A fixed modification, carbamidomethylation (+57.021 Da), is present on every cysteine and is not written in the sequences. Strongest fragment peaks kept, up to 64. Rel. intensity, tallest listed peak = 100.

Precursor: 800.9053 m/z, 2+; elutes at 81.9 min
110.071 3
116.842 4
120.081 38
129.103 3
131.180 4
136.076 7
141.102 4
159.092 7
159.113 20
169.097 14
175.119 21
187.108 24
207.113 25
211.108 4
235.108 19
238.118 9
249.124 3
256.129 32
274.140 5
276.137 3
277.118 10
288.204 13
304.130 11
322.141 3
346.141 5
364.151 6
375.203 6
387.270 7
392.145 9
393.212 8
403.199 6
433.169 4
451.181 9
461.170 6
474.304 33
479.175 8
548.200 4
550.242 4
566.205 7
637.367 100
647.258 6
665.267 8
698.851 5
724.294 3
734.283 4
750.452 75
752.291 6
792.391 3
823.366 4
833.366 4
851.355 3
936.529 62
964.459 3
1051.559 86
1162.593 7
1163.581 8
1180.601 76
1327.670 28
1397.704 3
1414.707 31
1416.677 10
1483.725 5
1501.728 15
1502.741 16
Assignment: VSSFEDWIYSVIR [0.99]
Mods: none; Intensity explained: 88%; Backbone bonds with an ion: 12 of 12; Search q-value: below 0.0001; Stretches of unproven order: none
Assignments: {"Imm-F": 120.081, "Imm-Y": 136.076, "Imm-W": 159.092, "a2": 159.113, "b2-H2O": 169.097, "y1": 175.119, "b2": 187.108, "int(SF-CO)": 207.113, "int(SF)": 235.108, "int(FE-CO)": 249.124, "b3-H2O": 256.129, "b3": 274.140, "int(FE)": 277.118, "y2": 288.204, "int(SSF-H2O)": 304.130, "int(SSF)": 322.141, "int(SFE-H2O)": 346.141, "int(SFE)": 364.151, "y3": 387.270, "int(FED)": 392.145, "b4-H2O": 403.199, "int(SSFE)": 451.181, "y4": 474.304, "int(SFED)": 479.175, "y5": 637.367, "y11-H2O^2+": 698.851, "y6": 750.452, "prec-NH3^2+": 792.391, "a7": 823.366, "b7": 851.355, "y7": 936.529, "y8": 1051.559, "y9-H2O": 1162.593, "y9-NH3": 1163.581, "y9": 1180.601, "y10": 1327.670, "y11": 1414.707, "y12-H2O": 1483.725, "y12": 1501.728, "y12 isotope": 1502.741}

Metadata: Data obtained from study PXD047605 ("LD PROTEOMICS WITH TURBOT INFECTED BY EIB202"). Sample source (organism): Scophthalmus maximus. Experimental condition: material: liver lipid droplets; time: 48 hours post-injection; treatment: PBS injection (control). Cleavage enzyme: trypsin. Fragmentation was carried out by HCD, with Q Exactive HF as the instrument.